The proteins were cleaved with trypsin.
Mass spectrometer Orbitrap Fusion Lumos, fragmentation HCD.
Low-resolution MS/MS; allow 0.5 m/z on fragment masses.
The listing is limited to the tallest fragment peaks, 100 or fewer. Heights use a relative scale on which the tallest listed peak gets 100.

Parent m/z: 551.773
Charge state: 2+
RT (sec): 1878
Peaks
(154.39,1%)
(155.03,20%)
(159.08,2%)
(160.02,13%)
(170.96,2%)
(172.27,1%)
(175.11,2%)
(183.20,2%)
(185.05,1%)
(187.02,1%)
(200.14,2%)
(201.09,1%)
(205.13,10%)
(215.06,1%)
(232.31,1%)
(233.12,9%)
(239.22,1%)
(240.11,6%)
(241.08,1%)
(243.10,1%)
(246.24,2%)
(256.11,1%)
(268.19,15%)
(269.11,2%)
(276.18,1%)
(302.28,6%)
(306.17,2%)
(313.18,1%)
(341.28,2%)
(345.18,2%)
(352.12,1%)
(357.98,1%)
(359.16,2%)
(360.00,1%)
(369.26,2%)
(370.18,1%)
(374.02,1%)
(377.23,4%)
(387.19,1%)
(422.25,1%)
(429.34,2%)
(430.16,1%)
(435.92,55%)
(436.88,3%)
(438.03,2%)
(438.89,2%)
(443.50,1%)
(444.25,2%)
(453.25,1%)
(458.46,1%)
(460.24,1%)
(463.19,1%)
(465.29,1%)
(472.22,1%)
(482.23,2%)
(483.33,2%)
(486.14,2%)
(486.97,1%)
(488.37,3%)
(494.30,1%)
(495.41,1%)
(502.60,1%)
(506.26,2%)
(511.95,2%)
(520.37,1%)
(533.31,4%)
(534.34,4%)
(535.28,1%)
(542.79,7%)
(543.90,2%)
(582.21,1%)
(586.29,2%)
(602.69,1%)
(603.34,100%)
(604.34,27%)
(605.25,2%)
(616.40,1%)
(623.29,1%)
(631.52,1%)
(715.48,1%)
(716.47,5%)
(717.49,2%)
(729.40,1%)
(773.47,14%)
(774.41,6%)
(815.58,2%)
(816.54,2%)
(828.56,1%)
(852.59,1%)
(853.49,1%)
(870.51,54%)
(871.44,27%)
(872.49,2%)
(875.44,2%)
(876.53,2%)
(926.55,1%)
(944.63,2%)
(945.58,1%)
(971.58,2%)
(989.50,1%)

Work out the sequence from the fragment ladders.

Taking the precursor at m/z 551.773 with its charge of 2+, we get a neutral mass of 1101.531 Da.

y series, reading in from the C-terminus, initial value water plus a proton (19.018):
y1 175.11: +156.09 = R
y3 377.23: +202.12 = a gap that may be A + M, or C + V, or D + S, or T + T (this step gives no order)
y5 603.34: +226.11 = a gap that may be E + P, or L/I + L/I (this step gives no order)
y6 716.47: +113.13 = L/I
y7 773.47: +57.00 = G
y8 870.51: +97.04 = P
y9 971.58: +101.07 = T
Gap from the last y ion to MH+: 130.96 = M

These steps get as far as MTPGL[226.11 Da][202.12 Da]R, leaving the gaps open. L = Leu or Ile.

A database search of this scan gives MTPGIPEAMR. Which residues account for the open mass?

Gap 226.11 -> PE (226.095)
Gap 202.12 -> AM (202.078)
Peptide mass: 1101.531 Da (calculated).

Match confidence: 99%
Labelled peaks: 175.11 = y1+, 205.13 = a2+, 233.12 = b2+, 369.26 = b4-H2O+, 377.23 = y3+, 435.92 = y8++, 482.23 = b5-H2O+, 488.37 = y4-H2O+, 542.79 = parent-H2O++, 603.34 = y5+, 604.34 = y5+ iso1, 716.47 = y6+, 717.49 = y6+ iso1, 773.47 = y7+, 774.41 = y7+ iso1, 870.51 = y8+, 871.44 = y8+ iso1, 971.58 = y9+